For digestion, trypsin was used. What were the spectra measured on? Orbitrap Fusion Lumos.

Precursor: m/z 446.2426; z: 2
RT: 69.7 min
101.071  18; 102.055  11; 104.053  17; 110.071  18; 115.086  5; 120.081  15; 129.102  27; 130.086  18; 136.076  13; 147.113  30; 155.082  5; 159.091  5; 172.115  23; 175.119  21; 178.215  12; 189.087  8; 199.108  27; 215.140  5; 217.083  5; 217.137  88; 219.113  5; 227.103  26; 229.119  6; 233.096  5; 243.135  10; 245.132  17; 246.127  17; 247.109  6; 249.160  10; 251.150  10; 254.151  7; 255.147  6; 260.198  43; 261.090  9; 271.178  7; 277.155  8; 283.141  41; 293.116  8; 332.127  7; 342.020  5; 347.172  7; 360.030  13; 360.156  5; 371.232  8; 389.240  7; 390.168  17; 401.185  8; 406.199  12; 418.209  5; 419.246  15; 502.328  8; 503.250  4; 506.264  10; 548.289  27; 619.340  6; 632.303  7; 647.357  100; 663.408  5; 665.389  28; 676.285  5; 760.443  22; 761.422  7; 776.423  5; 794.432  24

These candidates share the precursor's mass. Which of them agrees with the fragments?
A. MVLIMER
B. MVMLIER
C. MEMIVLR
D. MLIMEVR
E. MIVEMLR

Choice E, MIVEMLR. b and y ion matches: 3 for A, 2 for B, 3 for C, 4 for D and 6 for E.

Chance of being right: 98%
Assigned peaks: 102.06 = imm E; 104.05 = imm M; 175.12 = y1; 217.14 = a2; 245.13 = b2; 271.18 = y2-NH3; 419.25 = y3; 548.29 = y4; 647.36 = y5; 760.44 = y6